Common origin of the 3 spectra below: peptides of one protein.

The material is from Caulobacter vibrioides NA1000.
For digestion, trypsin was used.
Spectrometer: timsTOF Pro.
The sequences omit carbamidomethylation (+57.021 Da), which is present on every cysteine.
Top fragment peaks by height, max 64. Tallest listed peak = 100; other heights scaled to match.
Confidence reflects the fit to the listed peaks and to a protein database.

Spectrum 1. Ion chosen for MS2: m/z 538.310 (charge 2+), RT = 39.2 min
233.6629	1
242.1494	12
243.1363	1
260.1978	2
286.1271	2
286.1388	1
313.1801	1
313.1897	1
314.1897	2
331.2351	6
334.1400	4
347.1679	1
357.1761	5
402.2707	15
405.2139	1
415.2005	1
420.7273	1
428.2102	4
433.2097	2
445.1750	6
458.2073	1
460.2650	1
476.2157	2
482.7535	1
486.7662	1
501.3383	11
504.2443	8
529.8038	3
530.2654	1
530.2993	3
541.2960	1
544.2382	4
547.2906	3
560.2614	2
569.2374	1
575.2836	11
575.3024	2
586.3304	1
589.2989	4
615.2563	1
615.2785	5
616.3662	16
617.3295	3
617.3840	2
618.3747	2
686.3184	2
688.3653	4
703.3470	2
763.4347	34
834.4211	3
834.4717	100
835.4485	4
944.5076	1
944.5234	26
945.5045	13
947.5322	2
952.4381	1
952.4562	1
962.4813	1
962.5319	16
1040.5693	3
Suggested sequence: LQAFDVAALK, probability 99%
Fragment annotation: 260.1978 (y2), 331.2351 (y3), 402.2707 (y4), 501.3383 (y5), 616.3662 (y6), 763.4347 (y7), 834.4717 (y8), 962.5319 (y9), 242.1494 (b2), 313.1897 (b3), 575.2836 (b5), 944.5234 (y9-H2O), 945.5045 (y9-NH3), 547.2906 (a5), 529.8038 (parent-NH3^2), 286.1388 (int(DVA)), 334.1400 (int(AFD)), 357.1761 (int(DVAA)), 433.2097 (int(AFDV))

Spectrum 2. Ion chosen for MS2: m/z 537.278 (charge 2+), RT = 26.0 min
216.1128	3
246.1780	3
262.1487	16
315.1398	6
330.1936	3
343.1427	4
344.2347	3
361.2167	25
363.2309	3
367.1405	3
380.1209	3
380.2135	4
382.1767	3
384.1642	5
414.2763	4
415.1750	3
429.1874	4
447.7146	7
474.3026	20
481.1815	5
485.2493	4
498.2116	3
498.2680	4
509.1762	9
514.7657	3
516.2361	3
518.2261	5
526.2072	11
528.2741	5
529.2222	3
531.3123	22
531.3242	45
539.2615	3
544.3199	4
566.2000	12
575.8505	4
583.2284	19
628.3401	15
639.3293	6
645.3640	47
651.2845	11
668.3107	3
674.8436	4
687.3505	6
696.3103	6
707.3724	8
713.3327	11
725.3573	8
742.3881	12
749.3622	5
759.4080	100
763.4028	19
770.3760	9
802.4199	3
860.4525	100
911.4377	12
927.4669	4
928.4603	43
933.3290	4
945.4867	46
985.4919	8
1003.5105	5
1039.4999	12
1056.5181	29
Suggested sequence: AGWNNGLVSR, probability 99%
Fragment annotation: 262.1487 (y2), 361.2167 (y3), 474.3026 (y4), 531.3242 (y5), 645.3640 (y6), 759.4080 (y7), 380.2135 (y7^2), 945.4867 (y8), 315.1398 (b3), 429.1874 (b4), 713.3327 (b7), 628.3401 (y6-NH3), 742.3881 (y7-NH3), 927.4669 (y8-H2O), 928.4603 (y8-NH3), 985.4919 (y9-NH3), 526.2072 (b5-NH3), 583.2284 (b6-NH3), 696.3103 (b7-NH3), 528.2741 (parent-H2O^2)

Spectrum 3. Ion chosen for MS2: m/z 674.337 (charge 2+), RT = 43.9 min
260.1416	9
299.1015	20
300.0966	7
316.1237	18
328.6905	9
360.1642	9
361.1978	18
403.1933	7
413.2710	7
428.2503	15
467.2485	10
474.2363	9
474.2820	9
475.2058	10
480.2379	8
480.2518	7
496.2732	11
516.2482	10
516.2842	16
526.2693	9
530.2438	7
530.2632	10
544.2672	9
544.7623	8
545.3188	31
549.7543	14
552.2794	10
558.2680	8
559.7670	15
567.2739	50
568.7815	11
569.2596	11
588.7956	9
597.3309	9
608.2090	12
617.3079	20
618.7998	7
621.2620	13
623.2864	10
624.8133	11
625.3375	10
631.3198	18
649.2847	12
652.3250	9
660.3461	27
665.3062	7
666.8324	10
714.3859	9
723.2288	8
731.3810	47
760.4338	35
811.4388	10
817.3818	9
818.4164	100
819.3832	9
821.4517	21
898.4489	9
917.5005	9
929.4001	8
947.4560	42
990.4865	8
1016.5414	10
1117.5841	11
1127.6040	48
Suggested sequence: LTWESADAIWR, probability 99%
Fragment annotation: 361.1978 (y2), 474.2820 (y3), 545.3188 (y4), 660.3461 (y5), 731.3810 (y6), 818.4164 (y7), 947.4560 (y8), 474.2363 (y8^2), 567.2739 (y9^2), 530.2632 (b4), 558.2680 (y9-H2O^2)

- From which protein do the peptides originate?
  Ubiquinone biosynthesis protein COQ9 (CCNA_03405, A0A0H3CD66).

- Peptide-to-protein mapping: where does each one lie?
  AGWNNGLVSR (38-47), LQAFDVAALK (86-95), LTWESADAIWR (137-147).

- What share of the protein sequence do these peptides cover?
  They cover 31 of 225 residues (14%).